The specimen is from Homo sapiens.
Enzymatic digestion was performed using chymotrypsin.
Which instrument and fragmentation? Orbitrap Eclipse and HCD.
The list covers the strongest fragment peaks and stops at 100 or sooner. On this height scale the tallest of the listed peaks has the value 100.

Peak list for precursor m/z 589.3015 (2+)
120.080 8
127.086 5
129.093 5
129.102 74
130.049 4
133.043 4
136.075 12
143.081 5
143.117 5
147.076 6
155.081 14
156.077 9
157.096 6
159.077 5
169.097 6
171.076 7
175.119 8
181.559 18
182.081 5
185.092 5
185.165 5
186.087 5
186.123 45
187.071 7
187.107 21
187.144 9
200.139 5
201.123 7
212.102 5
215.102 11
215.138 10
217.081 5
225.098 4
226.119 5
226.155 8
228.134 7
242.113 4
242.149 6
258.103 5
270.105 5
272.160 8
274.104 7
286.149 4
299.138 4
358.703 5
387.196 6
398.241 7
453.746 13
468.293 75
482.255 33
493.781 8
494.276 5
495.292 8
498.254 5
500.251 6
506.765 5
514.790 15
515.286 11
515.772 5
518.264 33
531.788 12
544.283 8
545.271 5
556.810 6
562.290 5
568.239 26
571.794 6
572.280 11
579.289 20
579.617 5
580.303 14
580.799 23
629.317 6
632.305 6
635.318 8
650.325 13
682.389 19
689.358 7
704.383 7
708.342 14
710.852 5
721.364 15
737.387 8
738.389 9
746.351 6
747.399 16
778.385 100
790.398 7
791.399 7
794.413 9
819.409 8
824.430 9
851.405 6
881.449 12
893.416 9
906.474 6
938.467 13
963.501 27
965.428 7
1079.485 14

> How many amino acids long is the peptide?
The peptide is 11 residues long.

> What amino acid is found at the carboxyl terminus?
Phenylalanine, F.

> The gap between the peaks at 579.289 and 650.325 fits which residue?
It works out to 71.036, which fits alanine (A) (residue mass 71.037).

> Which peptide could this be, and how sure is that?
{"DVGKGAAQREF": "99%"}

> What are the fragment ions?
m/z 120.080: imm(F)
m/z 187.107: a2
m/z 215.102: b2
m/z 453.746: y8 2+
m/z 482.255: y9 2+
m/z 498.254: b10-NH3 2+
m/z 506.765: b10 2+
m/z 531.788: y10 2+
m/z 579.289: y4
m/z 580.303: prec-H2O 2+
m/z 650.325: y5
m/z 721.364: y6
m/z 778.385: y7
m/z 906.474: y8
m/z 963.501: y9

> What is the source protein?
ADP/ATP translocase 1 (SLC25A4, P12235), residues 144 to 154.

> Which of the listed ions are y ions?
y4, y5, y6, y7, y8, y9 and y10.

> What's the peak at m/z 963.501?
m/z 963.501 is labelled y9, which refers to the last 9 residues (GKGAAQREF), charge 1+.

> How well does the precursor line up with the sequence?
Theoretical m/z = 589.3016, thus error = -0.2 ppm.